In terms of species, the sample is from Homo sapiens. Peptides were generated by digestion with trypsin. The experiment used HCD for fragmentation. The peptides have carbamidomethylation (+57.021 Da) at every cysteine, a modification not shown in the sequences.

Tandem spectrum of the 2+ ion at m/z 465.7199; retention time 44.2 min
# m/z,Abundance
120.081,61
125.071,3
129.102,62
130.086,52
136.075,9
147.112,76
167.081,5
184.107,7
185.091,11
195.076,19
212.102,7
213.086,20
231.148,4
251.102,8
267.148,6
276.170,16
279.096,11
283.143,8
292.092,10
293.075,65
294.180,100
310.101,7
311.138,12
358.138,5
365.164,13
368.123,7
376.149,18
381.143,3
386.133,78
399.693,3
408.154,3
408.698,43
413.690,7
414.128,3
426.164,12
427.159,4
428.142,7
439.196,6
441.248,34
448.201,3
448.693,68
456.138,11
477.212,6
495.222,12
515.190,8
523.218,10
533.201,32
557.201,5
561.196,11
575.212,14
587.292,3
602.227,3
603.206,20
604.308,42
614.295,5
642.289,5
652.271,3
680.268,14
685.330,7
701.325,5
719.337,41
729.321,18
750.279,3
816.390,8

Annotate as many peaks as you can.
y1 +K at 147.112, y2 +F at 294.180, y3 +F at 441.248, y4 +Y at 604.308, y5 +D at 719.337, y6 +P at 816.390, y6^2+ at 408.698, b2 +NP at 212.102, y1-H2O at 129.102, y1-NH3 at 130.086, y2-H2O at 276.170, y5-H2O at 701.325, y6-H2O^2+ at 399.693, b2-NH3 at 195.076, b3-NH3 at 310.101, a2 at 184.107, int(PD-CO) at 185.091, int(PD) at 213.086, int(DY-CO) at 251.102, int(DY) at 279.096, int(YF-CO) at 283.143, int(YF) at 311.138, int(PDY) at 376.149, int(DYF) at 426.164, int(PDYF) at 523.218, imm(F) at 120.081, imm(Y) at 136.075

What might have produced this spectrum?
  NPDYFFK (99%)

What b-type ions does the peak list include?
b2.

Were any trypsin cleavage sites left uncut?
None were missed.

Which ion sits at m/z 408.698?
m/z 408.698, ion y6^2+, the last 6 residues (PDYFFK), charge 2+.